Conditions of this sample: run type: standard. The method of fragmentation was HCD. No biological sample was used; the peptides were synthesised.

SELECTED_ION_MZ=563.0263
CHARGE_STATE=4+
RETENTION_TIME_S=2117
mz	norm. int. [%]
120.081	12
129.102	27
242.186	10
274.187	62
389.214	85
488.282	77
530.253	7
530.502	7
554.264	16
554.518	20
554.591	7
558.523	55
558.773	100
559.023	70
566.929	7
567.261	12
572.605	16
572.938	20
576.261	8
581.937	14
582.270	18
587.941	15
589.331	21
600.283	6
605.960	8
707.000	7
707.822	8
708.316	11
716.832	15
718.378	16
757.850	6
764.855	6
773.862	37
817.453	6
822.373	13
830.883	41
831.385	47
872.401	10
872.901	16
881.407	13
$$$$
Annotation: 274.187 is y2, 389.214 is y3, 488.282 is y4, 242.186 is b2, 589.331 is b5, 718.378 is b6, 773.862 is b13^2, 830.883 is b14^2, 881.407 is b15^2, 587.941 is b15^3, 757.850 is y13-NH3^2, 764.855 is b13-H2O^2, 822.373 is b14-NH3^2, 872.401 is b15-H2O^2, 872.901 is b15-NH3^2, 558.523 is precursor-H2O^4, 558.773 is precursor-NH3^4, 120.081 is immonium F, 559.023 is precursor-NH3^4 iso1, 831.385 is b14^2 iso1
Peptide call: IKEAFEVFDHESNNTVDVR
Confidence: 99%
Mods: none; Mass error: +0.0 ppm; Share of listed intensity explained: 75%; Backbone bonds with an ion: 8 of 18; Precursor neutral mass: 2248.076 Da